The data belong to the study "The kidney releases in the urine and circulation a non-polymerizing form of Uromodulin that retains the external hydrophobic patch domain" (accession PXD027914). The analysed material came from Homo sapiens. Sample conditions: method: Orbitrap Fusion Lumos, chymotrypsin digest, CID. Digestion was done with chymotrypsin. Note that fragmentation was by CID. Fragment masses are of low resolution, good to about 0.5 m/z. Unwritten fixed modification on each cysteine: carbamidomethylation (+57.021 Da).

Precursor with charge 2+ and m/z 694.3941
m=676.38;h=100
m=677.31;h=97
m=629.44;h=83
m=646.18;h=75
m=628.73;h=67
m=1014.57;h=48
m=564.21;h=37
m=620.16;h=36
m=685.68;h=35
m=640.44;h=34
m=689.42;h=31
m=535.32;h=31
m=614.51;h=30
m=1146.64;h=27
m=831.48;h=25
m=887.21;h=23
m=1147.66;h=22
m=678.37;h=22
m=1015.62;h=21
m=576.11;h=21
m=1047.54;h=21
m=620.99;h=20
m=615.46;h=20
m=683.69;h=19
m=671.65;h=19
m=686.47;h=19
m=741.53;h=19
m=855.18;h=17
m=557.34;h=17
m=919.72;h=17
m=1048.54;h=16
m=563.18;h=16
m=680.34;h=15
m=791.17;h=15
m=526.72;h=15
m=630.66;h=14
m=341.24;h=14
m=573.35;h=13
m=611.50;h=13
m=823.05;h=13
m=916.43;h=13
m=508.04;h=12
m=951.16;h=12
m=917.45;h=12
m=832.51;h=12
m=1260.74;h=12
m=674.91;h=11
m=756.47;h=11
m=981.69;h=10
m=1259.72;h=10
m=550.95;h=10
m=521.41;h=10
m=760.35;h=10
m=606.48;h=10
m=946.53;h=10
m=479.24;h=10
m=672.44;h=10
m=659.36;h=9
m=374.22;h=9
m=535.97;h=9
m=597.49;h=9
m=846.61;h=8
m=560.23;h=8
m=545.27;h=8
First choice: KIVTDAKTNEGVL
Confidence: firm
Modified residues: none; Formula: C60H106N16O21; Calculated mass: 1386.7718 Da; Error: +1.3 ppm; Explained intensity: 16%; Backbone bonds with an ion: 7 of 12; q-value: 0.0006; Taxon: Homo sapiens; Observed mass: 1386.774 Da
What each peak is: 685.68 = p-H2O++, 1146.64 = y11, 831.48 = y8, 1147.66 = y11 M+1, 1047.54 = y10, 557.34 = b5, 1048.54 = y10 M+1, 341.24 = b3, 832.51 = y8 M+1, 756.47 = b7, 1259.72 = y12, 760.35 = y7, 946.53 = y9